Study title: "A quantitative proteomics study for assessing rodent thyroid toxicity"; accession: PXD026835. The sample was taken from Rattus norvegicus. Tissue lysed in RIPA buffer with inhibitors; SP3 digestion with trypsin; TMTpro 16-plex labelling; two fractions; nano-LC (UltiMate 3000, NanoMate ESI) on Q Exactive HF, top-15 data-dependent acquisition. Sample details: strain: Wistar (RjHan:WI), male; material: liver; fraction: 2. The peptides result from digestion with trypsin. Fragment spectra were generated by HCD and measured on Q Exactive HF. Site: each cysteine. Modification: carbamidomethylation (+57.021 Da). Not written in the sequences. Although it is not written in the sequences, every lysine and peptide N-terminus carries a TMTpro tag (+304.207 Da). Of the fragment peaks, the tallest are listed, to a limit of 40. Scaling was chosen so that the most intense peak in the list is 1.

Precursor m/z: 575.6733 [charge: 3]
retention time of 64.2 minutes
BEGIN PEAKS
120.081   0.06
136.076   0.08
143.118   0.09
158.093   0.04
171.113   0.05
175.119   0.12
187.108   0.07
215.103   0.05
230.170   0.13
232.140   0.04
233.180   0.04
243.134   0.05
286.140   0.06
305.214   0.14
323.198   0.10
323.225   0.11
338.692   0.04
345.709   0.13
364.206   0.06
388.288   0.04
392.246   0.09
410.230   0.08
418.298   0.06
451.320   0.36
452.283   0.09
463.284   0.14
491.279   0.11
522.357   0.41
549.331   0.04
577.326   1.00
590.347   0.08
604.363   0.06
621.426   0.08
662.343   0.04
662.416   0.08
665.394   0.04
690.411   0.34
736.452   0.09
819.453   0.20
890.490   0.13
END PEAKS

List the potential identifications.
1. SANIEAVDVAK 99%

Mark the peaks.
143.12 (AV-CO internal), 171.11 (AV internal), 187.11 (VD-CO internal), 215.10 (VD internal), 243.13 (IE internal), 286.14 (AVD internal), 305.21 (intact tag), 392.25 (b1), 451.32 (y1), 463.28 (b2), 522.36 (y2), 549.33 (a3), 577.33 (b3), 621.43 (y3), 662.42 (a4), 690.41 (b4), 736.45 (y4), 819.45 (b5), 890.49 (b6)

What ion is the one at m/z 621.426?
m/z 621.426 is due to y3, that is, the last 3 residues (VAK), charge 1+.

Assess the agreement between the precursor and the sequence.
The m/z calculates to 575.6728, so the error is +0.9 ppm.

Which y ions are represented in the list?
y1, y2, y3 and y4.